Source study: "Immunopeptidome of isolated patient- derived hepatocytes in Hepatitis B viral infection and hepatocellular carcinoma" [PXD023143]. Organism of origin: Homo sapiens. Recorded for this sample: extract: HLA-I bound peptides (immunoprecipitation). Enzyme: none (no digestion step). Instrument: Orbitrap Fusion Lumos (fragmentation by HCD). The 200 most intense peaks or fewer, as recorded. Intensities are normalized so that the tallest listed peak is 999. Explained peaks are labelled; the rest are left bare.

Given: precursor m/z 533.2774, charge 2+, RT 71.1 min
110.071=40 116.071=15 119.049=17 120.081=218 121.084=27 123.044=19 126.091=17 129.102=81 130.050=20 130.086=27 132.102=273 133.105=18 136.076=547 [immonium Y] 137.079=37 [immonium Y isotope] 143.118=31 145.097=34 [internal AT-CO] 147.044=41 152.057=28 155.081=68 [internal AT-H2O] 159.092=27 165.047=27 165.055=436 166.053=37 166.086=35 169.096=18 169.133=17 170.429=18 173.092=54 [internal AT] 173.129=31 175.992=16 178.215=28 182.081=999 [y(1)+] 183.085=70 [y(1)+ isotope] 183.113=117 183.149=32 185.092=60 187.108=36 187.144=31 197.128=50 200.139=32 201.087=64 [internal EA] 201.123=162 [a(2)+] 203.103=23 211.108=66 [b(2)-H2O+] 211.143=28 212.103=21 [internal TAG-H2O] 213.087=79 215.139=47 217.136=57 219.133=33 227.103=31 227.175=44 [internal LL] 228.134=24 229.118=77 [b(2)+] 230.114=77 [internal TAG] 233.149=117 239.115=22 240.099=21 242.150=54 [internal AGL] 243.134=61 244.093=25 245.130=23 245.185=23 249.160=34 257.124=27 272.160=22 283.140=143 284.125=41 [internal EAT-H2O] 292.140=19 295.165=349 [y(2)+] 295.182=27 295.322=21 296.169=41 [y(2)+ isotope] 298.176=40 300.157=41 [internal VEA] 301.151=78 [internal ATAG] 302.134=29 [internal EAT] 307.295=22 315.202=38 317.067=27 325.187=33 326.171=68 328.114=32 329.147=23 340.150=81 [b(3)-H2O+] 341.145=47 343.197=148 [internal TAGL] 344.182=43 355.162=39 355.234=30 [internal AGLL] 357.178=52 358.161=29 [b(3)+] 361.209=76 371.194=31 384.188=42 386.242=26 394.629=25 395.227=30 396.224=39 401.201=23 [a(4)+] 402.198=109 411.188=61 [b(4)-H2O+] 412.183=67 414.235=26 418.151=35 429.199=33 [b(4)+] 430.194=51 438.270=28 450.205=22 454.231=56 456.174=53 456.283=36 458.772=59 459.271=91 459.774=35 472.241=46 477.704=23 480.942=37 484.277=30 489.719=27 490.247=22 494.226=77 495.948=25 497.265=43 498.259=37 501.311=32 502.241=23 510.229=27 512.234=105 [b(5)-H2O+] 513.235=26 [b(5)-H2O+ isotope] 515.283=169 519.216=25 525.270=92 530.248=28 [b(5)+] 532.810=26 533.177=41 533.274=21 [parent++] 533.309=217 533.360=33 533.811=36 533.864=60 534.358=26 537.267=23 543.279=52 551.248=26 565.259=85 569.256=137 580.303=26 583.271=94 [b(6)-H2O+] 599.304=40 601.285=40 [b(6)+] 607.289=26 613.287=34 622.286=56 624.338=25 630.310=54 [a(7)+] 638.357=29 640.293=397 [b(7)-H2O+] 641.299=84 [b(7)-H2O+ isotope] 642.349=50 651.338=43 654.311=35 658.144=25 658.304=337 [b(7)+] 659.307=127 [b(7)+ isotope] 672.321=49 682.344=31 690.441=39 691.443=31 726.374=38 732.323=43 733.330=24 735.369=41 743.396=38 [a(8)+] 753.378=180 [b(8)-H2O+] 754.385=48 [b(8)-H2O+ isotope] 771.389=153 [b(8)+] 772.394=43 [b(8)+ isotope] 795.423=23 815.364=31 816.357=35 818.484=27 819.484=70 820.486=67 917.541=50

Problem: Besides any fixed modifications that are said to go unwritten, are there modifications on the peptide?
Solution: No, none.

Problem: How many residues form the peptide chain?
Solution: 10 amino acid residues.

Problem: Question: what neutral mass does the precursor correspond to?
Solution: 1064.540 Da, obtained as 2 × (m/z − 1.00728).

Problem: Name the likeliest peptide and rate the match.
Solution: EVEATAGLLY
Chance of being right: 99%